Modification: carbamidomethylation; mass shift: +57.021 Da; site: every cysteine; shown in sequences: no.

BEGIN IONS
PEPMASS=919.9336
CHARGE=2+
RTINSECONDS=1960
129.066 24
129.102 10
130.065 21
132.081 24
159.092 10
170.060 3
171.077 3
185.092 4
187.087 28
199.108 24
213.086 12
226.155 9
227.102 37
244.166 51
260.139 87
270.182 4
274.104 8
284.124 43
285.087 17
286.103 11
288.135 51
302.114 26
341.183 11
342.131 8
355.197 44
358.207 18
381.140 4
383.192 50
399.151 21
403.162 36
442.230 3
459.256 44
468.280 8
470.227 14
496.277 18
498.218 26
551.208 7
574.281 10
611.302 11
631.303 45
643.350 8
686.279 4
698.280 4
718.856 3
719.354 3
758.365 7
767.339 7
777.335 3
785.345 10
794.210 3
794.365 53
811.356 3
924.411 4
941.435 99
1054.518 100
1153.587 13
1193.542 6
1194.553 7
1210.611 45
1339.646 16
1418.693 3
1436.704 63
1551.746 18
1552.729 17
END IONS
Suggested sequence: TWDPEGVIFYGDTNPK (confident, 99%)
Molecular formula: C85H119N19O27; Monoisotopic mass: 1837.8523 Da; Error: +0.2 ppm; Intensity explained: 78%; Backbone bonds with an ion: 13 of 15; Protein: Sex hormone-binding globulin (SHBG, P04278); Position in protein: 77-92; Measured neutral mass: 1837.853 Da; Order not fixed by the main ion series: T1-W2, P15-K16
Annotation: 129.10 is y1-H2O, 159.09 is Imm-W, 185.09 is int. DP-CO, 199.11 is int. PE-CO, 213.09 is int. DP, 226.16 is y2-H2O, 227.10 is int. PE, 244.17 is y2, 260.14 is a2, 270.18 is int. GVI, 274.10 is int. GDT, 284.12 is int. PEG, 288.14 is b2, 302.11 is int. WD, 341.18 is y3-NH3, 342.13 is int. DPE, 358.21 is y3, 383.19 is int. PEGV, 399.15 is int. DPEG, 403.16 is b3, 442.23 is y4-NH3, 459.26 is y4, 496.28 is int. PEGVI, 574.28 is y5, 631.30 is y6, 686.28 is b6, 718.86 is y13++, 719.35 is y13++ M+1, 767.34 is b7-H2O, 777.34 is y7-NH3, 785.35 is b7, 794.37 is y7, 924.41 is y8-NH3, 941.44 is y8, 1054.52 is y9, 1153.59 is y10, 1210.61 is y11, 1339.65 is y12, 1418.69 is y13-H2O, 1436.70 is y13, 1551.75 is y14

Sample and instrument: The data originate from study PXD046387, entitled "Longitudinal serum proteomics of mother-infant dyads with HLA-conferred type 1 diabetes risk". The sample comes from Homo sapiens. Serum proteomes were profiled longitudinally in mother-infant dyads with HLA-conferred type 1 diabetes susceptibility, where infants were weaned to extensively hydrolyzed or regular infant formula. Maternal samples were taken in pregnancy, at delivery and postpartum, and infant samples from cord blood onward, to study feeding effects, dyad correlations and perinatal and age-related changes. Sample details: material: serum; clinical group: HLA-conferred type 1 diabetes risk. Proteolytic enzyme: trypsin. Fragmentation: HCD; instrument: Q Exactive HF.